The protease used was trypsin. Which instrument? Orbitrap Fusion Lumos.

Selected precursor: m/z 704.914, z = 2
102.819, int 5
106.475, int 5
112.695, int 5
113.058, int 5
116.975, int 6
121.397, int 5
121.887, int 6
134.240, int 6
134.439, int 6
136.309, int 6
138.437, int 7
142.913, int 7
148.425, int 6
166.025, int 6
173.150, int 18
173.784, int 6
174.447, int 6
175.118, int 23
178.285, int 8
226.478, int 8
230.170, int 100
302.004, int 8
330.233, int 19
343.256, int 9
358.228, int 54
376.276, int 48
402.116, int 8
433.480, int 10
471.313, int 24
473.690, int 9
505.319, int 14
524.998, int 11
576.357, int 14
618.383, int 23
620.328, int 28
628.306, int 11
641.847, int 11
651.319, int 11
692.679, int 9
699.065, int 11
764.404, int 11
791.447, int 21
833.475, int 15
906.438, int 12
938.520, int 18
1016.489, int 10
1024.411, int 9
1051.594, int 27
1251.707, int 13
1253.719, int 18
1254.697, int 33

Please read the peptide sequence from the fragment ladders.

The 2+ precursor at m/z 704.914 corresponds to a neutral mass of 1407.813 Da.

y series, C-terminal end first, starting from the mass of water plus a proton (19.018):
y1 376.276: +357.258 = K(+229.16)
y2 505.319: +129.043 = E
y3 576.357: +71.038 = A
y5 791.447: +215.090 = a gap consistent with N + T, or Q + S
y6 938.520: +147.073 = F
y7 1051.594: +113.074 = L/I
Taking the last y ion from MH+ leaves 357.23 = Q with the terminal +229.16

The b-ion series, read from the N-terminus, with a start of 1.007 (one proton):
b1 358.228: +357.221 = Q with the terminal +229.16
b2 471.313: +113.085 = L/I
b3 618.383: +147.070 = F
b5 833.475: +215.092 = a gap consistent with N + T, or Q + S
Whole peptide (MH+, less water) minus the last b ion: 557.34 = a gap, not read here

That gives (tmt)-QLF[gap 215.092]AEK(tmt); these steps do not settle the rest. Mass does not tell L from I, so L stands for either.

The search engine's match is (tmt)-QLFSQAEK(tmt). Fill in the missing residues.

- SQ: calculated 215.091, observed 215.092
Peptide mass: 1407.813 Da (calculated).

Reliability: 99%
Fragment matches:
230.170: cleaved tag
358.228: b(1)
376.276: y(1)
1051.594: y(7)
471.313: b(2)
618.383: b(3)
791.447: y(5)
330.233: a(1)
938.520: y(6)
833.475: b(5)
505.319: y(2)
576.357: y(3)